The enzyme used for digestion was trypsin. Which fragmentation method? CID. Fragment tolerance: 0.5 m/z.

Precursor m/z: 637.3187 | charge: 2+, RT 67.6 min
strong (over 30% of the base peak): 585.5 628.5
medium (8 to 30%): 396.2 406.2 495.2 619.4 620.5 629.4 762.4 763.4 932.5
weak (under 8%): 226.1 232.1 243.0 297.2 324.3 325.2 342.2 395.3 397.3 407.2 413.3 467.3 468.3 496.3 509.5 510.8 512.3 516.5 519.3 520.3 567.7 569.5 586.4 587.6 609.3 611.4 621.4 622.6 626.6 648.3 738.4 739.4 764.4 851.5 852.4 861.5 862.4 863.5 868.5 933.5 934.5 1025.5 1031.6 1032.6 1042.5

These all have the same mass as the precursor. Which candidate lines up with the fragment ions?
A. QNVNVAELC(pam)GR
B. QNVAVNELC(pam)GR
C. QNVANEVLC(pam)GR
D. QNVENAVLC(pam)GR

(B)
b and y ions matched to peaks: 13 for A, 17 for B, 12 for C and 11 for D.

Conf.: 0.90
Marked peaks:
m/z 232.1: y2
m/z 406.2: y3
m/z 519.3: y4
m/z 648.3: y5
m/z 762.4: y6
m/z 861.5: y7
m/z 932.5: y8
m/z 1031.6: y9
m/z 342.2: b3
m/z 512.3: b5
m/z 1042.5: b9
m/z 325.2: b3-17
m/z 396.2: b4-17
m/z 495.2: b5-17
m/z 609.3: b6-17
m/z 738.4: b7-17
m/z 851.5: b8-17
m/z 628.5: parent-18^2+
m/z 397.3: b4-17 isotope
m/z 407.2: y3 isotope
m/z 496.3: b5-17 isotope
m/z 520.3: y4 isotope
m/z 739.4: b7-17 isotope
m/z 763.4: y6 isotope
m/z 852.4: b8-17 isotope
m/z 862.4: y7 isotope
m/z 933.5: y8 isotope
m/z 1032.6: y9 isotope